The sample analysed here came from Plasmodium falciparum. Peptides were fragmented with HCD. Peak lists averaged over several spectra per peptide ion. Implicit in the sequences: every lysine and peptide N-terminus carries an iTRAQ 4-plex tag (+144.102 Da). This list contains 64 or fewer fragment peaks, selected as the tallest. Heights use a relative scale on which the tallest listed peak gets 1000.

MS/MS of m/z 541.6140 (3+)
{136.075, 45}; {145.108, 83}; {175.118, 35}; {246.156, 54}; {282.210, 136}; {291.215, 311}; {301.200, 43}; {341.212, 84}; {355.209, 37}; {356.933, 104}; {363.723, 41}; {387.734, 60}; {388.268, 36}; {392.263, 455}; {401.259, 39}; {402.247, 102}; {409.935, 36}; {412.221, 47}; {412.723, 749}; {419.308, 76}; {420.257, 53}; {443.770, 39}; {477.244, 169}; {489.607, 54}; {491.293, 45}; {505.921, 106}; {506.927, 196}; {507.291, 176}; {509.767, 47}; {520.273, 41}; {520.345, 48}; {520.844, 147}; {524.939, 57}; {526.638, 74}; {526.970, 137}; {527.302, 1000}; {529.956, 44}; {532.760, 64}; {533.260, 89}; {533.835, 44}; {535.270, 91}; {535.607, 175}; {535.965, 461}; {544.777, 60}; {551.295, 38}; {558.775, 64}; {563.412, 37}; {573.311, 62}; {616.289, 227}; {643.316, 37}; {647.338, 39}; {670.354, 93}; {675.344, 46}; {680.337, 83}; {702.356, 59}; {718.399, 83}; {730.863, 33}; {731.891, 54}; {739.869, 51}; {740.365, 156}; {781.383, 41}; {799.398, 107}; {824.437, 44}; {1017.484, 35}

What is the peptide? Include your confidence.
* EKYDEYDTK [firm]

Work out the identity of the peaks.
136.075 imm. Y; 145.108 cleaved tag; 246.156 a1; 291.215 y1; 355.209 b3^2; 392.263 y2; 412.723 b4^2; 477.244 b5^2; 507.291 y3; 535.607 precursor-H2O^3; 551.295 internal-KYD; 558.775 b6^2; 616.289 b7^2; 670.354 y4; 675.344 y8^2; 680.337 internal-KYDE; 781.383 y5-H2O; 799.398 y5; 824.437 b4

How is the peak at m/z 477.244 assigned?
Identity of m/z 477.244: b5^2 - the first 5 residues (EKYDE), charge 2+.

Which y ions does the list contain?
y1, y2, y3, y4, y5 and y8.